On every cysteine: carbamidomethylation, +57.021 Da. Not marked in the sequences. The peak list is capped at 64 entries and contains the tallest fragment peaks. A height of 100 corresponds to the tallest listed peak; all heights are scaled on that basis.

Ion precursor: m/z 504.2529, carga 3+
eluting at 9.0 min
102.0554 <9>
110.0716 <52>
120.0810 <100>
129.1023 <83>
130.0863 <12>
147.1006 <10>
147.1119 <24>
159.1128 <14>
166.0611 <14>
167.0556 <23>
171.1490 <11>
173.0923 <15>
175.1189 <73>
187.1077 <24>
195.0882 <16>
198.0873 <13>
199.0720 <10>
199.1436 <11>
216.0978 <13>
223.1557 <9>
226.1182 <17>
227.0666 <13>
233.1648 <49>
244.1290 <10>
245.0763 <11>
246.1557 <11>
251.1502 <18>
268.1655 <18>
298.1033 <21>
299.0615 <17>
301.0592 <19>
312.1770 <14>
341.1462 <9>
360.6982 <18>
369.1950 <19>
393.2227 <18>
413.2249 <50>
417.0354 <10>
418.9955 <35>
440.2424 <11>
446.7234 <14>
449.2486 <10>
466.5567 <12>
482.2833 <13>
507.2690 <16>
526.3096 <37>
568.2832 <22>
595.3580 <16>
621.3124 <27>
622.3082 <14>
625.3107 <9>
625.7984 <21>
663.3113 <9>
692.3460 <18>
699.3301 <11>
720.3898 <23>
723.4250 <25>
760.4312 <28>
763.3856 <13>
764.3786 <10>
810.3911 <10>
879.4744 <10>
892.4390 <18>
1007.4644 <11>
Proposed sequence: LFDKDGN[Deamidated]GHITHR
Reliability: confident
Next best: none close
Modified residues: deamidation on N7; Error: +2.9 ppm; Protein match: EF-hand domain-containing protein (CHLRE_03g178350v5, A0A2K3DXK0); Observed mass: 1509.737 Da
Explained peaks: 110.0716 Imm-H | 120.0810 Imm-F | 175.1189 y1 | 233.1648 a2 | 244.1290 b4-NH3++ | 312.1770 y2 | 360.6982 y6++ | 413.2249 y3 | 446.7234 y8++ | 466.5567 y12+++ | 526.3096 y4 | 568.2832 y10++ | 625.7984 y11++ | 699.3301 y12++ | 720.3898 y6 | 892.4390 y8 | 1007.4644 y9

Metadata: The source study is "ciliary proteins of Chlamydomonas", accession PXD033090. Sample species: Chlamydomonas reinhardtii. Conditions of this sample: strain: 21gr (CC-1690, mt+); genotype: wild type; material: cilia. The digest was prepared with trypsin. Instrument: Q Exactive HF; fragmentation: HCD.